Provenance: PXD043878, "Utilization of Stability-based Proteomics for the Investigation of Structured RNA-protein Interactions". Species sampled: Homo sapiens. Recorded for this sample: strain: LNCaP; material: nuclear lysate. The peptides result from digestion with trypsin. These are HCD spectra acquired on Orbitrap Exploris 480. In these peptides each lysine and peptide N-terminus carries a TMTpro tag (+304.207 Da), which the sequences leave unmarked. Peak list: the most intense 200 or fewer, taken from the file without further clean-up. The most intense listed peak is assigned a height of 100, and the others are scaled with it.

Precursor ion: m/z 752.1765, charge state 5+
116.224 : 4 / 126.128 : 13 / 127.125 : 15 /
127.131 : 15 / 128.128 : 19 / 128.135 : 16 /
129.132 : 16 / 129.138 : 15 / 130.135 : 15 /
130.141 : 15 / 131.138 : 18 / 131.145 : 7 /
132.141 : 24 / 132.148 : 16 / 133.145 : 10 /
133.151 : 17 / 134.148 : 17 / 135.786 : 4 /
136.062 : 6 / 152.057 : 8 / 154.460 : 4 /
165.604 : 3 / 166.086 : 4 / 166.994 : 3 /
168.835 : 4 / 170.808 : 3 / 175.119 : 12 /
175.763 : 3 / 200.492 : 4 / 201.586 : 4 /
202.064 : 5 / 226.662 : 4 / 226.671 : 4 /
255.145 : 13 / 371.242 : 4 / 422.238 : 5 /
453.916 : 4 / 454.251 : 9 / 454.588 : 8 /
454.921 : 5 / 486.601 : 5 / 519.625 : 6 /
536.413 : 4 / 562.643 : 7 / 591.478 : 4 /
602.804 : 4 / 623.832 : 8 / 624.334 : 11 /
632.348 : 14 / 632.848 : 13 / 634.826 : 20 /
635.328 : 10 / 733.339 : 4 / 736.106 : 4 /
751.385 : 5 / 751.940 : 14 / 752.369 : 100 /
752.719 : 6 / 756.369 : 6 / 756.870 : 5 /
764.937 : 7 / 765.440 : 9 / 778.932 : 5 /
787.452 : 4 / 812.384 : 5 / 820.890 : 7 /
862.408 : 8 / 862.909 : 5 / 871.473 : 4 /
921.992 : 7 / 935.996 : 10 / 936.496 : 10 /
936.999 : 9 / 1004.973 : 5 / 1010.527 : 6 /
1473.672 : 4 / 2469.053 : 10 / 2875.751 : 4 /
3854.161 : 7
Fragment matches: y1 +R (175.12); y3 +PV (371.24); y12++ (634.83); y15++ +GAD (756.37); y16++ +E (820.89); b8++ (632.35); b9+++ +P (454.25); b10+++ +P (486.60); b11++ +V (778.93); b11+++ (519.63); b13++ +QG (871.47); b14++ +E (936.00); b14+++ (624.33); y16-NH3++ (812.38); b8-NH3++ (623.83); internal-PPVQ (422.24); tag reporter (126.13); tag reporter (127.13); tag reporter (127.13); tag reporter (128.13); tag reporter (128.14); tag reporter (129.13); tag reporter (129.14); tag reporter (130.14); tag reporter (130.14); tag reporter (131.14); tag reporter (131.15); tag reporter (132.14); tag reporter (132.15); tag reporter (133.15); tag reporter (133.15); tag reporter (134.15); b9+++ iso1 (454.59); b9+++ iso2 (454.92); b8++ iso1 (632.85); y12++ iso1 (635.33); y15++ iso1 (756.87); b14++ iso1 (936.50); b14++ iso2 (937.00)
Candidates, best first:
#1 GRRPQYSNPPVQGEVM(ox)EGADNQGAGEQGRPVR (fairly high, 90%)
Modifications: oxidation on M16
Explained intensity: 59%
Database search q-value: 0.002
Neutral mass: 3755.846 Da
Specificity: one end was not made by the enzyme